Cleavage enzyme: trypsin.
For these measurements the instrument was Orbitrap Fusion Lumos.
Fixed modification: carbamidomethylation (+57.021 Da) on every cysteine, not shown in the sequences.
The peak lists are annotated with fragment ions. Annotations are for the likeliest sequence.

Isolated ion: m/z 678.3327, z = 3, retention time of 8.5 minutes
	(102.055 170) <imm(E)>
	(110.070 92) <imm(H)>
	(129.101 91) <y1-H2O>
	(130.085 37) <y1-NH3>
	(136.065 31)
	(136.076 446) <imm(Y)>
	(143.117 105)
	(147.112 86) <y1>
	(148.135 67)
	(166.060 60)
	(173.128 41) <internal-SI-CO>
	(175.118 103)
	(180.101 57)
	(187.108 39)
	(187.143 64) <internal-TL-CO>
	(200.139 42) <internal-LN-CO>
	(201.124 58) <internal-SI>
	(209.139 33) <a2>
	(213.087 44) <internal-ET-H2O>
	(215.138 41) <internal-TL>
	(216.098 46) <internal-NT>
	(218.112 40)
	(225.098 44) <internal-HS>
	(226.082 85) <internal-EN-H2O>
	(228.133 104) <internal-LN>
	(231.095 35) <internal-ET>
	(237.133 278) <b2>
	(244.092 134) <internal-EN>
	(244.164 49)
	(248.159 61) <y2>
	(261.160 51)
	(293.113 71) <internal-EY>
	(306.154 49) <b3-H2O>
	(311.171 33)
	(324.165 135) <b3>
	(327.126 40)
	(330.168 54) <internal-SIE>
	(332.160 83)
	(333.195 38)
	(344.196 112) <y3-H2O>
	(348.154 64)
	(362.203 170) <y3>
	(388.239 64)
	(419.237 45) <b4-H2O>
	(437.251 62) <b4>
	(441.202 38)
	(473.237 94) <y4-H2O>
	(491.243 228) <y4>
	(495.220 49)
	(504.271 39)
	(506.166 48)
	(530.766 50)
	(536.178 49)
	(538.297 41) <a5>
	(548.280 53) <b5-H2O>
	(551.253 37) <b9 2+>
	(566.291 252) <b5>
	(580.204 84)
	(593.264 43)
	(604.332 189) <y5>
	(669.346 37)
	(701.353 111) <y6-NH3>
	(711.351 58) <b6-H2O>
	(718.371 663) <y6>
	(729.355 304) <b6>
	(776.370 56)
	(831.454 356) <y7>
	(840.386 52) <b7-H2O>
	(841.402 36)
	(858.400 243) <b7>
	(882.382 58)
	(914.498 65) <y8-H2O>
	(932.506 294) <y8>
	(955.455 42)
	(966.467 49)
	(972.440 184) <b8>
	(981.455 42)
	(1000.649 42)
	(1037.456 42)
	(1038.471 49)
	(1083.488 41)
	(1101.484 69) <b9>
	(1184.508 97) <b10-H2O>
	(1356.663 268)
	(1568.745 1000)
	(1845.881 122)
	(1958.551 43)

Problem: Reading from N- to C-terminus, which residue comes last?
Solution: Lysine, i.e. K.

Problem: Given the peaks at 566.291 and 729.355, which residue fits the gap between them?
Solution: The observed gap, 163.064, agrees with the residue mass of tyrosine (Y), 163.063.

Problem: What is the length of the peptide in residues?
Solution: Length: 17 residues.

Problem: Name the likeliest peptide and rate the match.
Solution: VHSIEYENETLNLENTK
Estimated probability: 99%
Lower-ranked matches: none

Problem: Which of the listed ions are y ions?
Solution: y1, y2, y3, y4, y5, y6, y7 and y8.

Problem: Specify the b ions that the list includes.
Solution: b2, b3, b4, b5, b6, b7, b8 and b9.